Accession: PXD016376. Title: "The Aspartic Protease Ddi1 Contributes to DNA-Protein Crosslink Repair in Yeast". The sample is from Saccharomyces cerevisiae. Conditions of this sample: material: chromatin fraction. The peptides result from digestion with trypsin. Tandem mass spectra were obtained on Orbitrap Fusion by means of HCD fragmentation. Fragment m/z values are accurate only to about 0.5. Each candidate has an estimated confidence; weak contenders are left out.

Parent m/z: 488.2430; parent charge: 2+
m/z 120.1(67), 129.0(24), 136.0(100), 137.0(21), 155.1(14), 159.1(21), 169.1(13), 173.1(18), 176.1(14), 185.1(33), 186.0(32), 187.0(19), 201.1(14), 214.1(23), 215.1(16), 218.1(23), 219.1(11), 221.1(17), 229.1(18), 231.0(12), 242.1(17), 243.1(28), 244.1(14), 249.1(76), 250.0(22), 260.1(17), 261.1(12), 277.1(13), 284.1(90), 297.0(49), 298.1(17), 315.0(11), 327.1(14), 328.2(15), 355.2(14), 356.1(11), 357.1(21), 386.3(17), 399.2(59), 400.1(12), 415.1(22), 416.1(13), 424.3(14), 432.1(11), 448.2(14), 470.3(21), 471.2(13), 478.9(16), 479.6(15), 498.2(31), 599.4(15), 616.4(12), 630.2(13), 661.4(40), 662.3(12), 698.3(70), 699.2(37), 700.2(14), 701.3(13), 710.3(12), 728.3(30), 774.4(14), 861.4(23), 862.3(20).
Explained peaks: 185.1 (y1); 284.1 (y2); 399.2 (y3); 498.2 (y4); 661.4 (y5); 315.0 (b3); 169.1 (b2-H2O); 297.0 (b3-H2O); 774.4 (b7-NH3); 159.1 (a2); 136.0 (Imm-Y); 400.1 (y3 isotope); 662.3 (y5 isotope)
Proposed peptides:
  EGQYVDVR(+10.01) | 0.99
Elemental formula: C35[13C]6H64N8[15N]4O15
Error: +1.8 ppm
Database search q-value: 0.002
Protein's organism: Saccharomyces cerevisiae
Measured neutral mass: 974.471 Da